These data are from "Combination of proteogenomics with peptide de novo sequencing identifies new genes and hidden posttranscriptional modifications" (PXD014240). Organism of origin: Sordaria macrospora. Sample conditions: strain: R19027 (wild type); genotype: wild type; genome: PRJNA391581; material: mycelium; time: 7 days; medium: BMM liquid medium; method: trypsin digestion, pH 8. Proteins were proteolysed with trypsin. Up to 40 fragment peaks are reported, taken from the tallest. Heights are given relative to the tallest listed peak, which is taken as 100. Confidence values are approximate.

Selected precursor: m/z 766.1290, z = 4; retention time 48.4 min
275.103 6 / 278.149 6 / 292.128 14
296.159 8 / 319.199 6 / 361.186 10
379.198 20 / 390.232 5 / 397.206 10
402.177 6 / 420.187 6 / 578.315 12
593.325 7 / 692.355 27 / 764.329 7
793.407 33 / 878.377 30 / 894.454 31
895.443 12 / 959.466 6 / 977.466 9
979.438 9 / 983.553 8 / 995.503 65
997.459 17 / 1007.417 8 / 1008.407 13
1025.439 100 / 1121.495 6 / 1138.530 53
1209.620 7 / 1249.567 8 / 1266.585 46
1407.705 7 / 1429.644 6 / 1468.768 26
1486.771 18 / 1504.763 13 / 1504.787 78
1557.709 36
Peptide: NPTGHQENFIQYQPPTTITTTNSTATAK - 99%
PTMs: none
Formula: C132H205N37O47
Calculated monoisotopic mass: 3060.4789 Da
Intensity explained: 81%
Bond coverage: 16 of 27
Protein: Histone deacetylase domain-containing protein (SMACR_07369, A0A8S8ZS87)
Location: 1146-1173
Stretches of unproven order: N1-E7, P14-T16, S23-T24, T26-K28
Labelled peaks:
275.103 6 <?> / 278.149 6 <PPT-H2O internal> / 292.128 14 <QY internal>
296.159 8 <PPT internal> / 319.199 6 <y3> / 361.186 10 <?>
379.198 20 <?> / 390.232 5 <y4> / 397.206 10 <y8++>
402.177 6 <?> / 420.187 6 <QYQ internal> / 578.315 12 <y6>
593.325 7 <?> / 692.355 27 <y7> / 764.329 7 <b7>
793.407 33 <y8> / 878.377 30 <b8> / 894.454 31 <y9>
895.443 12 <?> / 959.466 6 <?> / 977.466 9 <b17++>
979.438 9 <?> / 983.553 8 <?> / 995.503 65 <y10>
997.459 17 <?> / 1007.417 8 <?> / 1008.407 13 <b9-NH3>
1025.439 100 <b9> / 1121.495 6 <b10-NH3> / 1138.530 53 <b10>
1209.620 7 <y12> / 1249.567 8 <b11-NH3> / 1266.585 46 <b11>
1407.705 7 <?> / 1429.644 6 <b12> / 1468.768 26 <?>
1486.771 18 <y15-H2O> / 1504.763 13 <?> / 1504.787 78 <y15>
1557.709 36 <b13>